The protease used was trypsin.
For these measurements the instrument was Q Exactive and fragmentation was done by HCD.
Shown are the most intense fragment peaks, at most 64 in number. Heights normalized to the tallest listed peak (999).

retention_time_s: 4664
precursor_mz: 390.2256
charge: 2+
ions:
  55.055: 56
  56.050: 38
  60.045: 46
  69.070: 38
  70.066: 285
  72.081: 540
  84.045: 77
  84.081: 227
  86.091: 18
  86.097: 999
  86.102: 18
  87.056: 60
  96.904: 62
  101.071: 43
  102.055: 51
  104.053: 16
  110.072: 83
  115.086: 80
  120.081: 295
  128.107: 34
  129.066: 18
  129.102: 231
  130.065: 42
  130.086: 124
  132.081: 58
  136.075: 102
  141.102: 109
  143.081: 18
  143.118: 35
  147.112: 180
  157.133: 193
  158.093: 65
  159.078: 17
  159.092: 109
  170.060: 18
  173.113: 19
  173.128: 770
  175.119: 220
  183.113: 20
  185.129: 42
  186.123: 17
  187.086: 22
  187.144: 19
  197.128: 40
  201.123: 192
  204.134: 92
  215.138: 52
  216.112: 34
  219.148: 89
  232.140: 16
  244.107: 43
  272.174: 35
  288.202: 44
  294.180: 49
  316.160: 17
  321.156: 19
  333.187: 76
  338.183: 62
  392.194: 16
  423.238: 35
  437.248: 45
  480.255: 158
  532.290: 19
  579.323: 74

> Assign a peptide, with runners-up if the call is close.
SIVFTGR - 0.99

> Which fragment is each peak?
60.045 a1, 72.081 immonium V, 86.097 immonium L/I, 120.081 immonium F, 158.093 y1-NH3, 159.078 int(TG), 173.128 a2, 175.119 y1, 183.113 b2-H2O, 201.123 b2, 232.140 y2, 316.160 y3-NH3, 333.187 y3, 480.255 y4, 579.323 y5

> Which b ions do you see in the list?
b2.

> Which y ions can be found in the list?
y1, y2, y3, y4 and y5.

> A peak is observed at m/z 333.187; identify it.
m/z 333.187 is due to y3, that is, the last 3 residues (TGR), charge 1+.